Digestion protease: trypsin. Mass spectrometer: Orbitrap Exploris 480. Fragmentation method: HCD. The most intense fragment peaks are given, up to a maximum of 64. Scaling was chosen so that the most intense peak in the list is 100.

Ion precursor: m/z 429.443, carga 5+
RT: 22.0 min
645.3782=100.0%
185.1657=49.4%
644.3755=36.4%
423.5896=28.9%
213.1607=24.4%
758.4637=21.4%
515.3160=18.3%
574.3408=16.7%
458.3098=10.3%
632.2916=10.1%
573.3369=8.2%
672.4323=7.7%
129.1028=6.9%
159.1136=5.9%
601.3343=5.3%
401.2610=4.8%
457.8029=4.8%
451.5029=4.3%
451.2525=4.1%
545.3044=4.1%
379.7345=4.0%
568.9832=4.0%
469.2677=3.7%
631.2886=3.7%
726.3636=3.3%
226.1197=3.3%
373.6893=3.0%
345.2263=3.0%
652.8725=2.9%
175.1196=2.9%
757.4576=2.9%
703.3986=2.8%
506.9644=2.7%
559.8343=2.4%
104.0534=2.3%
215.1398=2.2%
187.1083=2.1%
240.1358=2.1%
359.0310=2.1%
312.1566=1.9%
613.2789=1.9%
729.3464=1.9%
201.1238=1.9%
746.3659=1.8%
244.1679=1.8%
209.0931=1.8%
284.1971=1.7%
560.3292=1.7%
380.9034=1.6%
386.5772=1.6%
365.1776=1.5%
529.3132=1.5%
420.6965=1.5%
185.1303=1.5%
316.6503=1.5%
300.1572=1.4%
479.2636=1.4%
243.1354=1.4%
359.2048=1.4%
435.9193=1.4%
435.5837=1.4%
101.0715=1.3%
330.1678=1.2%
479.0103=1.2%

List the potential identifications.
VLEPADLTWKRPAHGISPR (confident, 99%)

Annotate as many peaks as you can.
y1 175.12; a2 185.17; b2 213.16; internal ADL 300.16; internal DLT-H2O 312.16; internal DLT 330.17; y3 359.20; y11+++ 435.58; y11+++ isotope 435.92; y12+++ 469.27; y13+++ 506.96; y5 529.31; y14+++ 545.30; y10++ 559.83; y15+++ 568.98; y16+++ 601.33; y11++ 652.87; y12++ 703.40
Looks chimeric with: VLADLAVR (2+, m/z 428.77): b3 284.20; y3 345.23; y4 458.31; y5 573.34; y6 644.38; y7 757.46